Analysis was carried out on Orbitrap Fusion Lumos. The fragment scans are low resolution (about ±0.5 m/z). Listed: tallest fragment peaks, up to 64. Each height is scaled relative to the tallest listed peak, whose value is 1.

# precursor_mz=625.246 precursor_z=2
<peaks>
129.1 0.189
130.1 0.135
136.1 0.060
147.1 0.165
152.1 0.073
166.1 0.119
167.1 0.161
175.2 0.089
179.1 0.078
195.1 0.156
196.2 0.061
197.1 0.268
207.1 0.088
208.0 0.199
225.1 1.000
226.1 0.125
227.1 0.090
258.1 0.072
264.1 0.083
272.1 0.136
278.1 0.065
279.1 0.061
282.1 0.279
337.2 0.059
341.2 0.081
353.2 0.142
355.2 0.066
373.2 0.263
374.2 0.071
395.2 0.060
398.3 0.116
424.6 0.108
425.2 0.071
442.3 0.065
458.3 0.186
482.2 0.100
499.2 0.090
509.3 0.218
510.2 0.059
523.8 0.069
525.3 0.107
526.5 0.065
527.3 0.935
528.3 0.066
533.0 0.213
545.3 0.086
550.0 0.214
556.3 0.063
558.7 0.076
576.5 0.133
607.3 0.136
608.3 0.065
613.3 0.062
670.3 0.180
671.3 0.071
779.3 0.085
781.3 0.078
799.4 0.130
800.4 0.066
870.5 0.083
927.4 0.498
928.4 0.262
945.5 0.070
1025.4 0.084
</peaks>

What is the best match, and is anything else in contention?
SHGAEGGGGS[Phospho]PEK
Certainty: 99%

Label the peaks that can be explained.
147.1 -> y1, 373.2 -> y3, 1025.4 -> y11, 225.1 -> b2, 282.1 -> b3, 353.2 -> b4, 482.2 -> b5, 129.1 -> y1-H2O, 258.1 -> y2-H2O, 355.2 -> y3-H2O, 442.3 -> y4-H3PO4, 499.2 -> y5-H3PO4, 556.3 -> y6-H3PO4, 613.3 -> y7-H3PO4, 670.3 -> y8-H3PO4, 799.4 -> y9-H3PO4, 870.5 -> y10-H3PO4, 927.4 -> y11-H3PO4, 533.0 -> y12-H3PO4^2, 207.1 -> b2-H2O, 264.1 -> b3-H2O, 779.3 -> b10-H3PO4, 197.1 -> a2, 576.5 -> precursor-H3PO4^2, 374.2 -> y3 13C, 671.3 -> y8-H3PO4 13C, 800.4 -> y9-H3PO4 13C, 928.4 -> y11-H3PO4 13C

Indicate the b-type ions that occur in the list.
b2, b3, b4 and b5.